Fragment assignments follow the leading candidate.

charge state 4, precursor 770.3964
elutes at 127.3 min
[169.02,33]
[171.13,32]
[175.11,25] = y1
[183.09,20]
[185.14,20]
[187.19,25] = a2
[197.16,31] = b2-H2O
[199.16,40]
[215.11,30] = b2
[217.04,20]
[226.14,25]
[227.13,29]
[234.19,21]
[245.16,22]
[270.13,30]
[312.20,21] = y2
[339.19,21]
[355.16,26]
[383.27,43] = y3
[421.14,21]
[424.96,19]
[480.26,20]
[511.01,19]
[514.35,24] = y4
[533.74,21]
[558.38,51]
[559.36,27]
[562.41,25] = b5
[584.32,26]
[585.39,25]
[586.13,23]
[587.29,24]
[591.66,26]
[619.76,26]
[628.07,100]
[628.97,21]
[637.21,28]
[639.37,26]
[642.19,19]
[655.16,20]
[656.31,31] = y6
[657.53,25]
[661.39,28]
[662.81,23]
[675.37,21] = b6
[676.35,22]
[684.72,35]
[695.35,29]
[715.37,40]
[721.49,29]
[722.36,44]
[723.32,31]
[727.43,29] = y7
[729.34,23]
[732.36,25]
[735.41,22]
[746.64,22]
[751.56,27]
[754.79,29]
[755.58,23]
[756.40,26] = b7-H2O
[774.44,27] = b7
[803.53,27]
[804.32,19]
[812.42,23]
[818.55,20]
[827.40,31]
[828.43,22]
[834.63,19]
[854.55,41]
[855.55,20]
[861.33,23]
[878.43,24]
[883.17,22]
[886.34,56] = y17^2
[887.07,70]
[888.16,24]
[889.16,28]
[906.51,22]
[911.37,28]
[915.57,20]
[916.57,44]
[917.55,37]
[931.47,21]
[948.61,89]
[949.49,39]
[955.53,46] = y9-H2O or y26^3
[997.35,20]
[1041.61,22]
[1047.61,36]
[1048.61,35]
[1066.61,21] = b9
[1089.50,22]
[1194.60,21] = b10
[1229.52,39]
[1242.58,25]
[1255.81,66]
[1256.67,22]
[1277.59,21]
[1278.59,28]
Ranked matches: {"LTAFELVYEQIPATLITDSM[Oxidation]VAAAMAHR": "99%"}
Formula: C137H220N34O42S2
Mass error: -0.0 ppm
Explained intensity: 17%
Cleavages seen: 13 of 27
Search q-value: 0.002
Species: Homo sapiens
Observed mass: 3077.556 Da
Residues the ladder does not order: L1-T2, A3-E5, Y8-E9, P12-V21

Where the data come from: Organisms in this study: Homo sapiens and Mus musculus. Sample conditions: extract: in-gel tryptic digest. The enzyme used for digestion was trypsin. Spectra were recorded on Orbitrap Fusion Lumos using HCD fragmentation. MS2 resolution: low (0.5 m/z tolerance).